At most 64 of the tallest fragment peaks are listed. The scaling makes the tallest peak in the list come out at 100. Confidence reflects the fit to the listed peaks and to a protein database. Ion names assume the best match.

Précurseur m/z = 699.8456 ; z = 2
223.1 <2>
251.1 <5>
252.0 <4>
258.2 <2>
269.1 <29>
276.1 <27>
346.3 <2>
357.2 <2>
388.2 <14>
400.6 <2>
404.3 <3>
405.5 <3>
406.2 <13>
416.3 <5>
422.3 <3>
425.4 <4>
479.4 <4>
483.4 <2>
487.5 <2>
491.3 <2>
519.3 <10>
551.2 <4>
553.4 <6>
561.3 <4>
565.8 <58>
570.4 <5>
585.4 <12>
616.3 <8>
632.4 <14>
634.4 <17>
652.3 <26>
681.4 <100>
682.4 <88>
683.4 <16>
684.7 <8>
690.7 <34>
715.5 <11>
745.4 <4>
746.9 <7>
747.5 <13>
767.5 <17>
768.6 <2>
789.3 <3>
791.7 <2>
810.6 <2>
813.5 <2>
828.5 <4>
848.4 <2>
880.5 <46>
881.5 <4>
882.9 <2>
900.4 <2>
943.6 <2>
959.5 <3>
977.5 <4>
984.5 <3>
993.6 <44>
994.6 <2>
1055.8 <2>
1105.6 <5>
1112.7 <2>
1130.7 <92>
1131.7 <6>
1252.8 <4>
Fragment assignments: 422.3 (y(3) +QFK), 652.3 (y(5) +TE), 767.5 (y(6) +D), 880.5 (y(7) +I), 993.6 (y(8) +L), 1130.7 (y(9) +H), 565.8 (y(9)^2), 269.1 (b(2) +MH), 406.2 (b(3) +H), 519.3 (b(4) +L), 632.4 (b(5) +I), 747.5 (b(6) +D), 848.4 (b(7) +T), 977.5 (b(8) +E), 1105.6 (b(9) +Q), 1252.8 (b(10) +F), 404.3 (y(3)-18), 1112.7 (y(9)-18), 251.1 (b(2)-18), 388.2 (b(3)-18), 959.5 (b(8)-18), 491.3 (a(4)), 634.4 (y(5)-18 or y(10)^2), 690.7 (precursor-18^2), 768.6 (y(6) 13C), 881.5 (y(7) 13C), 994.6 (y(8) 13C), 1131.7 (y(9) 13C)
Sequences that fit:
#1 MHHLIDTEQFK	99%
Mods: none
Calculated mass: 1397.6762 Da
Error: +0.3 ppm
Protein match: Putative 2-hydroxyacid dehydrogenase SAV2305 (SAV2305, Q99RW8)
Position in protein: 213-223
Taxon: Staphylococcus aureus
Neutral mass: 1397.677 Da
Residues whose order the peaks leave open: M1-H2

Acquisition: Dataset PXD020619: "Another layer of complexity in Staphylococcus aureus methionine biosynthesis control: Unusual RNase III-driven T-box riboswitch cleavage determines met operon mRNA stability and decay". Origin (species): Staphylococcus aureus subsp. aureus str. Newman. Sample conditions: strain: Newman; material: cells; medium: chemically defined medium without methionine; treatment: methionine addition after methionine deprivation; dose: 10 mM methionine. Enzyme used for proteolysis: trypsin. Fragment tolerance: 0.5 m/z.